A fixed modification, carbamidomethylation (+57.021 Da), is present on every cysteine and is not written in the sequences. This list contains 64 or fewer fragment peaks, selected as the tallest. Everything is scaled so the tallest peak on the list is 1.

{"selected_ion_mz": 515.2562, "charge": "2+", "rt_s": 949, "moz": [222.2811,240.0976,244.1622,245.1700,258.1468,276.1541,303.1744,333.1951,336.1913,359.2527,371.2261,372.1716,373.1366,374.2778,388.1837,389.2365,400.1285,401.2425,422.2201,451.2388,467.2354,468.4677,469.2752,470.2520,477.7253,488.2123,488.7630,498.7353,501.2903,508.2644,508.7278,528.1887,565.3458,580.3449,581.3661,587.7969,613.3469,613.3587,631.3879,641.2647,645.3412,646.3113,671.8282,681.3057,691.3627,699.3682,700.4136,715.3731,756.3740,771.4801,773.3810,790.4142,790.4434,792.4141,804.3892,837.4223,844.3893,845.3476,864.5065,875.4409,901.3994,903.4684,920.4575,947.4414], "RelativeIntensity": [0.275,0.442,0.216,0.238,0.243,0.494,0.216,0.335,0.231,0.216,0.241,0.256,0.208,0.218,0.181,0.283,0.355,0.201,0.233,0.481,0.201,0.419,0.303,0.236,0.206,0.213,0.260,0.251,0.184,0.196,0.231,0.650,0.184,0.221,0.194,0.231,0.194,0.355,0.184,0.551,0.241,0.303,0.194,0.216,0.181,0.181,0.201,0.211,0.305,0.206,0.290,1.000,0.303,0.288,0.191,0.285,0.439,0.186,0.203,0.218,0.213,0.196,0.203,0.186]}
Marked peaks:
790.4142: y6
528.1887: b4
641.2647: b5
276.1541: y2
240.0976: b2
400.1285: b3
613.3587: y5-17
773.3810: y6-17
389.2365: y3
258.1468: y2-18
371.2261: y3-18
Candidate: [Glu->pyro-Glu]-EQCQLIEK, probability 55%

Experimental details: The sample was sourced from Adineta vaga. Soluble protein extraction by Dounce lysis, dialysis, FASP tryptic digestion, nanoUHPLC (C18 25 cm) on timsTOF Pro (Bruker) nanoLC-MS/MS. Experimental condition: material: whole animal soluble protein extract. The proteins underwent trypsin digestion. The data come from timsTOF Pro.